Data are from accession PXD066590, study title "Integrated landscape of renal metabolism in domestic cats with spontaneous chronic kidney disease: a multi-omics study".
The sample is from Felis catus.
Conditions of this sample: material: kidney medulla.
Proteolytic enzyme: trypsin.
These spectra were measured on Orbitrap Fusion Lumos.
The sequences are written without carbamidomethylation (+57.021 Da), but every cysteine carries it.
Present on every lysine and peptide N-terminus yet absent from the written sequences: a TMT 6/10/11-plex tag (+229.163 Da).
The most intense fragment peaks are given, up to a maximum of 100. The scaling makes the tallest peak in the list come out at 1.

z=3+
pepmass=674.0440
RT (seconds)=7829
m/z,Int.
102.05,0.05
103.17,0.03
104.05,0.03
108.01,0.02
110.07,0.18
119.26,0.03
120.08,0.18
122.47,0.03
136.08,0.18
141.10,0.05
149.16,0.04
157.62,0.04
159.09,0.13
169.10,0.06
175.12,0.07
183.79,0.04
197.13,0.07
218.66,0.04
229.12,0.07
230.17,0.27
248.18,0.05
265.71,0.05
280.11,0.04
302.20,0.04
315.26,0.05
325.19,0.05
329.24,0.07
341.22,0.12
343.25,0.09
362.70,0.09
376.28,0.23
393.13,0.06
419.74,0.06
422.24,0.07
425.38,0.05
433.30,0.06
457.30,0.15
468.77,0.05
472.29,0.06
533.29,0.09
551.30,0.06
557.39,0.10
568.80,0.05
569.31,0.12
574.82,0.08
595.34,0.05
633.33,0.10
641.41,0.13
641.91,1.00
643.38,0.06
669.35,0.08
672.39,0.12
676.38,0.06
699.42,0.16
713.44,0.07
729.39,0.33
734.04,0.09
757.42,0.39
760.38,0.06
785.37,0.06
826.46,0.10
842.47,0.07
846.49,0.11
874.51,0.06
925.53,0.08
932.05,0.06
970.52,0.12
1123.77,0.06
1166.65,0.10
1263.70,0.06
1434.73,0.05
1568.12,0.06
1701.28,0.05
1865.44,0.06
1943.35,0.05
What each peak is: y1 175.12, y7 729.39, y8 842.47, y9 970.52, y11 1166.65, y12 1263.70, b1 329.24, b2 457.30, b3 643.38, b4 757.42, y11-H2O^2 574.82, PVQ internal 325.19, VQL internal 341.22, PPVQ internal 422.24, imm. E 102.05, imm. W 159.09, cleaved tag 230.17
Peptide candidates:
  VQWNPPVQLPASEGLR [0.99]
PTMs: only the fixed ones
Elemental formula: C89[13C]4H147N24[15N]O25
Intensity explained: 30%
Cleavages seen: 9 of 15
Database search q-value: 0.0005
Source protein: Microtubule associated protein 1S (MAP1S, A0ABI8ASN9)
Location: 192-207
Taxon: Felis catus
Observed mass: 2019.110 Da
Residues whose order the peaks leave open: P6-V7, P10-L15